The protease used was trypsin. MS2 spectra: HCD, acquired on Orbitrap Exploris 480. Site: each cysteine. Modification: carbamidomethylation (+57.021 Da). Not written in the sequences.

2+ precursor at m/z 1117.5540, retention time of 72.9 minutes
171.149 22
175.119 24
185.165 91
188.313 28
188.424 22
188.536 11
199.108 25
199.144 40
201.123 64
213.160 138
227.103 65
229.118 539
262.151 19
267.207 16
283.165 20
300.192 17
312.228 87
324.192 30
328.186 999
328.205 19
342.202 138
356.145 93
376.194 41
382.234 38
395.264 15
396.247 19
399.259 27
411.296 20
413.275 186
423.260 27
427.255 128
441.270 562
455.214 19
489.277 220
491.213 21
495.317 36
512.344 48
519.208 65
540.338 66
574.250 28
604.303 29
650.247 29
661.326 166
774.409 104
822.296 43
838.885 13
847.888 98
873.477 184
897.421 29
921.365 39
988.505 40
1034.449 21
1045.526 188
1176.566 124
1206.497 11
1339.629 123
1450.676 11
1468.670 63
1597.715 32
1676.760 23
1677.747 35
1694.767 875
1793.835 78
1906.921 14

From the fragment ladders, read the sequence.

Precursor m/z 1117.5540 at 2+ works out to 2233.093 Da neutral mass.

y series, C-terminal end first, starting from the mass of water plus a proton (19.018):
y1 175.119: +156.101 = R
y2 262.151: +87.032 = S
y3 376.194: +114.043 = N
y4 489.277: +113.083 = L/I
y5 604.303: +115.026 = D
y6 661.326: +57.023 = G
y7 774.409: +113.083 = L/I
y8 873.477: +99.068 = V
y9 988.505: +115.028 = D
y10 1045.526: +57.021 = G
y11 1176.566: +131.040 = M
y12 1339.629: +163.063 = Y
y13 1468.670: +129.041 = E
y14 1597.715: +129.045 = E
y15 1694.767: +97.052 = P
y16 1793.835: +99.068 = V
y17 1906.921: +113.086 = L/I
End of the y ladder to MH+: 327.18 = an unassigned stretch

b series, reading in from the N-terminus, initial value a proton (1.007):
b2 229.118: +228.111 = maybe D + L/I, or E + V, or M + P; order not shown
b3 328.186: +99.068 = V
b4 441.270: +113.084 = L/I
b5 540.338: +99.068 = V

Together the steps give (228.111 Da)VLVPEEYMGDVLGDLNSR, with each open stretch written as its mass. Any L could be I.

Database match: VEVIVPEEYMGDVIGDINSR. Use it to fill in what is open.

228.111: VE, 228.111 by calculation
Total: 2233.094 Da calculated, 2233.093 Da from the precursor.

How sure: very strong
Fragment ions: 175.12 (y1), 185.17 (internal VI-CO), 199.11 (internal PE-CO), 201.12 (a2), 213.16 (internal VI), 227.10 (internal PE), 229.12 (b2), 262.15 (y2), 300.19 (a3), 312.23 (internal VIV), 324.19 (internal EVI-H2O), 328.19 (b3), 342.20 (internal EVI), 356.15 (internal PEE), 376.19 (y3), 413.28 (a4), 423.26 (b4-H2O), 441.27 (b4), 455.21 (internal VPEE), 489.28 (y4), 512.34 (a5), 519.21 (internal PEEY), 540.34 (b5), 604.30 (y5), 650.25 (internal PEEYM), 661.33 (y6), 774.41 (y7), 838.89 (y15-H2O(2+)), 847.89 (y15(2+)), 873.48 (y8), 897.42 (y16(2+)), 988.51 (y9), 1045.53 (y10), 1176.57 (y11), 1339.63 (y12), 1468.67 (y13), 1597.72 (y14), 1676.76 (y15-H2O), 1677.75 (y15-NH3), 1694.77 (y15), 1793.84 (y16), 1906.92 (y17)